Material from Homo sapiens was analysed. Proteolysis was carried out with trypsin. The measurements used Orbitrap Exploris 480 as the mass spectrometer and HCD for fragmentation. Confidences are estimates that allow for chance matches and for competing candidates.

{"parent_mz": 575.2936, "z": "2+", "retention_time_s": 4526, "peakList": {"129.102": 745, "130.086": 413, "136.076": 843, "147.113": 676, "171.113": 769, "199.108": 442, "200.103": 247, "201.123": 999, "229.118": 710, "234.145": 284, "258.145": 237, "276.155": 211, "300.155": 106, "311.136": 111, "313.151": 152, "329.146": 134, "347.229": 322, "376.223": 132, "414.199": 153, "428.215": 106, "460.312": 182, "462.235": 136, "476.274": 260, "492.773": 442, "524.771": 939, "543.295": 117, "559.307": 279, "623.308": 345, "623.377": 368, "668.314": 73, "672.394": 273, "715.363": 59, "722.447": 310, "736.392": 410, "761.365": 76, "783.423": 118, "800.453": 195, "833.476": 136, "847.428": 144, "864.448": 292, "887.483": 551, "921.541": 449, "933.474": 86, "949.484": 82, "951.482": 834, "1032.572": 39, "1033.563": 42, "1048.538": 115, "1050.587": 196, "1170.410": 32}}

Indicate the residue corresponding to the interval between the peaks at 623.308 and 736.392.
A difference of 113.084 is observed; it matches leucine or isoleucine (L/I), residue mass 113.084.

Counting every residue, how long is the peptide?
Its length is 10 residues.

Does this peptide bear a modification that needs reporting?
Yes. Present: oxidation on M6.

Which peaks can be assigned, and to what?
- 201.123: internal SL
- 524.771: y9 2+
- 951.482: y8
- 171.113: a2
- 129.102: y1-H2O
- 147.113: y1
- 887.483: y8-CH4SO
- 199.108: b2
- 492.773: y9-CH4SO 2+
- 130.086: y1-NH3
- 736.392: y6
- 623.308: y5
- 864.448: y7
- 559.307: y5-CH4SO
- 672.394: y6-CH4SO
- 476.274: y4
- 258.145: a3
- 276.155: y2
- 800.453: y7-CH4SO
- 414.199: b4
- 313.151: internal PSQ
- 847.428: y7-NH3
- 543.295: parent-CH4SO 2+
- 1048.538: y9
- 933.474: y8-H2O

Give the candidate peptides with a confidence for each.
1. TPSQIM[+15.9949]SLEK: 0.99

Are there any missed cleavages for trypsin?
None present.